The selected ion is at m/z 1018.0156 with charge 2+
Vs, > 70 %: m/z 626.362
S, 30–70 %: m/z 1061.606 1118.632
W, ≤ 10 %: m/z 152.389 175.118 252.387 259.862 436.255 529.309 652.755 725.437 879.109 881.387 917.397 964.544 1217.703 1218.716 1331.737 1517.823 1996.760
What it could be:
- AASGGSSGENVGPPAAVPGPLSR, fairly high
Modifications: none; Formula: C85H139N27O31; Mass error: +1.8 ppm; Share of listed intensity explained: 90%
Explained peaks:
* 175.118 = y1
* 436.255 = int(PPAAV)
* 529.309 = y5
* 626.362 = y6
* 725.437 = y7
* 917.397 = b11
* 964.544 = y10
* 1061.606 = y11
* 1118.632 = y12
* 1217.703 = y13
* 1218.716 = y13 iso1
* 1331.737 = y14
* 1517.823 = y16

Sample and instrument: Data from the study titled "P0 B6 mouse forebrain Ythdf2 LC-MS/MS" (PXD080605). Sample species: Mus musculus. Sample details: strain: C57BL/6; material: forebrain; time: postnatal day 0; genotype: wild type; treatment: Ythdf2 antibody pull-down; extract: co-immunoprecipitation, in-gel digest. Cleaved with trypsin. MS2 spectra: HCD, acquired on Q Exactive Plus.